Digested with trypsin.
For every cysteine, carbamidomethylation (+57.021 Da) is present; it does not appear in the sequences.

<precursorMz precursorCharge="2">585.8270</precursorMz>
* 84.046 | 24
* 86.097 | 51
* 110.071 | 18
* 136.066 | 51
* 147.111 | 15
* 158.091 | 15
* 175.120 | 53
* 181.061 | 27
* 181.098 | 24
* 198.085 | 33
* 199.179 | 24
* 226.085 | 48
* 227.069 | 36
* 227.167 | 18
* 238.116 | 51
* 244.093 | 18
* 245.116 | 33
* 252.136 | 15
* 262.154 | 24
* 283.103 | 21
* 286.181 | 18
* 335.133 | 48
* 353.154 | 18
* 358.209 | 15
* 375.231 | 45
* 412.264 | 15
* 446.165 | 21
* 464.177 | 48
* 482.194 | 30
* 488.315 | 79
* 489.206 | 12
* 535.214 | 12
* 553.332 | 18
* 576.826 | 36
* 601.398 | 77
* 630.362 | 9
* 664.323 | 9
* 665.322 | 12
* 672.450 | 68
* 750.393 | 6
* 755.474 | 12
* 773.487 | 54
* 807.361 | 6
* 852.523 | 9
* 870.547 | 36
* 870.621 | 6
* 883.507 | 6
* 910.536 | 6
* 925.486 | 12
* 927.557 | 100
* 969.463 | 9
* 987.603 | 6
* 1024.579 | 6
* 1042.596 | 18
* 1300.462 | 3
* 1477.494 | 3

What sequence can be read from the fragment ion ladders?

Since the precursor at m/z 585.8270 has charge 2+, its neutral mass is 1169.639 Da.

y ions read from the C-terminal end; the starting point is water plus a proton (19.018):
y1 175.120: +156.102 = R
y2 262.154: +87.034 = S
y3 375.231: +113.077 = L/I
y4 488.315: +113.084 = L/I
y5 601.398: +113.083 = L/I
y6 672.450: +71.052 = A
y7 773.487: +101.037 = T
y8 870.547: +97.060 = P
y9 927.557: +57.010 = G
y10 1042.596: +115.039 = D
From the final y ion to the full peptide (MH+): 128.05 = Q

The peptide assignment is QDGPTALILSR, for which the calculated mass is 1169.640 Da. The steps do not tell L from I, so the letters chosen there are not shown by the ladders.

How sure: confident, 99%
Ion assignments:
- 84.046: Imm-Q-NH3
- 86.097: Imm-L/I
- 158.091: y1-NH3
- 175.120: y1
- 226.085: b2-H2O
- 227.069: b2-NH3
- 244.093: b2
- 245.116: y2-NH3
- 262.154: y2
- 283.103: b3-H2O
- 286.181: int(TAL)
- 358.209: y3-NH3
- 375.231: y3
- 482.194: b5-NH3
- 488.315: y4
- 576.826: precursor-H2O^2
- 601.398: y5
- 665.322: b7-H2O
- 672.450: y6
- 755.474: y7-H2O
- 773.487: y7
- 852.523: y8-H2O
- 870.547: y8
- 910.536: y9-NH3
- 927.557: y9
- 1024.579: y10-H2O
- 1042.596: y10